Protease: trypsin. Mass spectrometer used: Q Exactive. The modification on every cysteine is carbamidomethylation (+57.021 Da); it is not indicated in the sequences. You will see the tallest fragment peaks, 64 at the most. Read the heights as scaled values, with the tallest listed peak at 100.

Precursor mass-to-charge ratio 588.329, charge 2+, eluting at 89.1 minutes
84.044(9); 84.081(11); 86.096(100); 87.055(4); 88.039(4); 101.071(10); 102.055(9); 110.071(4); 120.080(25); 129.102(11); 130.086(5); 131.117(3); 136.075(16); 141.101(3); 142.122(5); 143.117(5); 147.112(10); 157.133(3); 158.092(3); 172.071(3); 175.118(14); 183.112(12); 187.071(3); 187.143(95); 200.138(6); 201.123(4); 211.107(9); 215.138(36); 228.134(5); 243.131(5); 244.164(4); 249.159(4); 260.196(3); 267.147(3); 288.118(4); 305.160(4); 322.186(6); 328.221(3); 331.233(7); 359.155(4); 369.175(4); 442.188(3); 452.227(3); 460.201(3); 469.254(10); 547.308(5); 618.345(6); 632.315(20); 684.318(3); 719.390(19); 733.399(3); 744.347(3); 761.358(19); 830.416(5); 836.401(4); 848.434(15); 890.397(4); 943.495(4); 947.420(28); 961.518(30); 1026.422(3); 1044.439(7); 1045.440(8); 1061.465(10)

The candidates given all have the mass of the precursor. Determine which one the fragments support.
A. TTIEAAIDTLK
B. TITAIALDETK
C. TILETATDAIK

C
Matched b and y ions stand at 2 for A, 3 for B and 10 for C.

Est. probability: 0.99
Fragment ions: E-H2O immonium = 84.044 | K-NH3 immonium = 84.081 | L/I immonium = 86.096 | D immonium = 88.039 | E immonium = 102.055 | y1-H2O = 129.102 | y1-NH3 = 130.086 | y1 = 147.112 | int DA = 187.071 | a2 = 187.143 | b2 = 215.138 | int LE = 243.131 | y2 = 260.196 | int ATD = 288.118 | b3 = 328.221 | y3 = 331.233 | int ATDA = 359.155 | y5 = 547.308 | y6 = 618.345 | y7 = 719.390 | y8-H2O = 830.416 | y8 = 848.434 | y9 = 961.518
Probable co-eluting peptide: LNGEEYFFR, 2+, precursor 587.78. Ions: y1 = 175.118 | b2 = 228.134 | y2 = 322.186 | y3 = 469.254 | y4 = 632.315 | y5 = 761.358 | y6 = 890.397 | y7 = 947.420 | y8 = 1061.465